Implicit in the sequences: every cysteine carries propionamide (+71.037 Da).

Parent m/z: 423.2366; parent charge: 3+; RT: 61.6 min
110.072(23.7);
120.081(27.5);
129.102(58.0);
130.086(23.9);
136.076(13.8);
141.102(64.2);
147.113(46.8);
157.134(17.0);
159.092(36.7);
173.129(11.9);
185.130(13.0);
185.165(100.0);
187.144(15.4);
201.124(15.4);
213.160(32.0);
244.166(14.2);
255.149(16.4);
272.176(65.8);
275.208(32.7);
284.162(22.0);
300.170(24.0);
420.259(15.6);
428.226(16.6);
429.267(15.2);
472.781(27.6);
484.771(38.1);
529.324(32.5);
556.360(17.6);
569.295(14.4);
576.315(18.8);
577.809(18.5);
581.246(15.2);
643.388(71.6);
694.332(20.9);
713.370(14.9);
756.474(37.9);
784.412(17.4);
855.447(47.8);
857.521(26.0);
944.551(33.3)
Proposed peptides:
1. IWLAAHWDKK (confidence 99%)
Chemical formula: C62H90N16O13; Theoretical neutral mass: 1266.6873 Da; Mass error: +0.5 ppm; Matched intensity: 42%; Bonds covered: 8 of 9; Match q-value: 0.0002; Protein match: Double-strand-break repair protein rad21 homolog (RAD21, O60216); Residues: 17-26; Order not shown by the fragments: W7-D8
Fragment ions:
110.072(23.7) (imm. H);
120.081(27.5) (?);
129.102(58.0) (y1-H2O);
130.086(23.9) (y1-NH3);
136.076(13.8) (?);
141.102(64.2) (?);
147.113(46.8) (y1);
157.134(17.0) (?);
159.092(36.7) (imm. W);
173.129(11.9) (?);
185.130(13.0) (?);
185.165(100.0) (?);
187.144(15.4) (?);
201.124(15.4) (?);
213.160(32.0) (?);
244.166(14.2) (?);
255.149(16.4) (?);
272.176(65.8) (a2);
275.208(32.7) (y2);
284.162(22.0) (?);
300.170(24.0) (b2);
420.259(15.6) (?);
428.226(16.6) (y7 2+);
429.267(15.2) (?);
472.781(27.6) (?);
484.771(38.1) (y8 2+);
529.324(32.5) (?);
556.360(17.6) (?);
569.295(14.4) (y9-NH3 2+);
576.315(18.8) (y4);
577.809(18.5) (y9 2+);
581.246(15.2) (?);
643.388(71.6) (?);
694.332(20.9) (?);
713.370(14.9) (y5);
756.474(37.9) (?);
784.412(17.4) (y6);
855.447(47.8) (y7);
857.521(26.0) (?);
944.551(33.3) (?)

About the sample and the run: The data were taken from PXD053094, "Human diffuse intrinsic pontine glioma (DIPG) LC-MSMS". Sample from Homo sapiens. Recorded for this sample: material: anti-Flag immunoprecipitate from whole-cell lysate; extract: Flag affinity pull-down, SDS-PAGE gel bands. Enzyme used for proteolysis: trypsin. How were the spectra acquired? On Q Exactive HF, using HCD.